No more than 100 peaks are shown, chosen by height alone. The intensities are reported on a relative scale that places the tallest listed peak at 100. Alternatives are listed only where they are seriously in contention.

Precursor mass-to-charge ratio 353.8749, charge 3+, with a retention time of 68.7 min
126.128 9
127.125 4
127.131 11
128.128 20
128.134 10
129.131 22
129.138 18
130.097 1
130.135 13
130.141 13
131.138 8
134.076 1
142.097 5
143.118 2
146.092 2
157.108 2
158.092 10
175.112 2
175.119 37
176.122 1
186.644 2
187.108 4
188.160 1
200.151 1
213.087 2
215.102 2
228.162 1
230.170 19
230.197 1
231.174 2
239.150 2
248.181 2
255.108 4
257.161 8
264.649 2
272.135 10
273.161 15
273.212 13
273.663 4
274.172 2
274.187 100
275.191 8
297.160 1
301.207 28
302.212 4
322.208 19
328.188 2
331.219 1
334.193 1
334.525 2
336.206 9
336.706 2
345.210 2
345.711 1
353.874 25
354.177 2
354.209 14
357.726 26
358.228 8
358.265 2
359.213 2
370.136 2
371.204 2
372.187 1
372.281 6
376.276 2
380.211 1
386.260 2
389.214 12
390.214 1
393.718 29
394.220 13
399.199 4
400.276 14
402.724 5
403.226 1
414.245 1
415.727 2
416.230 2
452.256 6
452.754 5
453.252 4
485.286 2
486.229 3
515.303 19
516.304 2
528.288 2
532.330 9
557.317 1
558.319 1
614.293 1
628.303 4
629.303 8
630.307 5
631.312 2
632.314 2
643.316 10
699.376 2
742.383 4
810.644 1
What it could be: {"(+229.16)-AVDRDVR": "very strong"}
Elemental formula: C41[13C]4H79N14[15N]O14; Calculated monoisotopic mass: 1058.6035 Da; Precursor mass error: -0.6 ppm; Matched intensity: 76%
Marked peaks: [(126.128, "reporter"), (127.125, "reporter"), (127.131, "reporter"), (128.128, "reporter"), (128.134, "reporter"), (129.131, "reporter"), (129.138, "reporter"), (130.135, "reporter"), (130.141, "reporter"), (131.138, "reporter"), (157.108, "y1-H2O"), (158.092, "y1-NH3"), (175.119, "y1"), (176.122, "y1 isotope"), (187.108, "int. VD-CO"), (215.102, "int. VD"), (230.170, "whole tag"), (231.174, "whole tag isotope"), (257.161, "y2-NH3"), (264.649, "y4-NH3++"), (272.135, "int. DR"), (273.161, "y4++"), (273.212, "a1"), (273.663, "y4++ isotope"), (274.187, "y2"), (275.191, "y2 isotope"), (301.207, "b1"), (302.212, "b1 isotope"), (336.206, "b4++"), (336.706, "b4++ isotope"), (353.874, "precursor+++"), (354.209, "precursor+++ isotope"), (371.204, "y3-H2O"), (372.187, "y3-NH3"), (372.281, "a2"), (380.211, "y6++"), (389.214, "y3"), (390.214, "y3 isotope"), (393.718, "b5++"), (394.220, "b5++ isotope"), (400.276, "b2"), (486.229, "int. VDRD"), (515.303, "b3"), (516.304, "b3 isotope"), (528.288, "y4-NH3"), (643.316, "y5-NH3"), (742.383, "y6-NH3")]

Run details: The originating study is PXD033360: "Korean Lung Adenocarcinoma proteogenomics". Organism: Homo sapiens. Recorded for this sample: material: lung tissue; clinical group: never-smoker lung adenocarcinoma without EGFR or ALK alteration; extract: tryptic peptides, high-pH reversed-phase fraction, global proteome; fraction: 18. Peptides were produced with trypsin as the protease. The measurements used Q Exactive as the mass spectrometer and HCD for fragmentation.